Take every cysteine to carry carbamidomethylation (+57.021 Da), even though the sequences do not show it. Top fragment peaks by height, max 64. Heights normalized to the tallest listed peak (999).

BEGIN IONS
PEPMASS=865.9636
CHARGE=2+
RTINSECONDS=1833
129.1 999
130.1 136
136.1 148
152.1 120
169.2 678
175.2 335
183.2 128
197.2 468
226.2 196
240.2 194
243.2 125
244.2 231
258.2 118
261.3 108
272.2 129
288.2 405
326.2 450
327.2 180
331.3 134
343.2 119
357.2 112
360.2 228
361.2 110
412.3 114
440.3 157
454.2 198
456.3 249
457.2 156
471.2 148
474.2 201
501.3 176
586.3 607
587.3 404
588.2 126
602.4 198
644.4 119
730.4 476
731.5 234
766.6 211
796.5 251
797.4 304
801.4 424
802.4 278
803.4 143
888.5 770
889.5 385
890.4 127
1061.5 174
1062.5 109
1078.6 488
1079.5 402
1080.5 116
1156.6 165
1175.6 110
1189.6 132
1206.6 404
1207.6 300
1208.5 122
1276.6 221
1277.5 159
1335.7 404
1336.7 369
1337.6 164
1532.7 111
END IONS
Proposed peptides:
1. KAPVEQW(kyn)SAGATGLGVR (strong)
PTMs: oxidation to kynurenine on W7 | Calculated mass: 1729.9111 Da | Error: +0.9 ppm | Cleavages seen: 12 of 16 | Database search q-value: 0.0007 | Source protein: Peptidase B (pepB, P58473) | Organism: Escherichia coli | Neutral mass: 1729.913 Da
Fragment ions: {"y1": 175.2, "b2-NH3": 183.2, "y3": 331.3, "y5": 501.3, "y6": 602.4, "b13^2": 644.4, "y8": 730.4, "y8 isotope": 731.5, "y15^2": 766.6, "y9": 801.4, "y9 isotope": 802.4, "y10": 888.5, "y10 isotope": 889.5, "y11-NH3": 1061.5, "y11-NH3 isotope": 1062.5, "y11": 1078.6, "y11 isotope": 1079.5, "y12-NH3": 1189.6, "y12": 1206.6, "y12 isotope": 1207.6, "y13": 1335.7, "y13 isotope": 1336.7}

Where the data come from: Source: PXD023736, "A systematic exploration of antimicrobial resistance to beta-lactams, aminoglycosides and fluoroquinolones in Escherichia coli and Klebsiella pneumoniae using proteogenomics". Organism: Escherichia coli. Experimental condition: material: cell pellet; medium: Mueller-Hinton II broth; time: overnight culture. The digest was prepared with trypsin. The peptide ions were fragmented by HCD; the mass spectrometer was Orbitrap Fusion Lumos. Fragment m/z values are accurate only to about 0.5.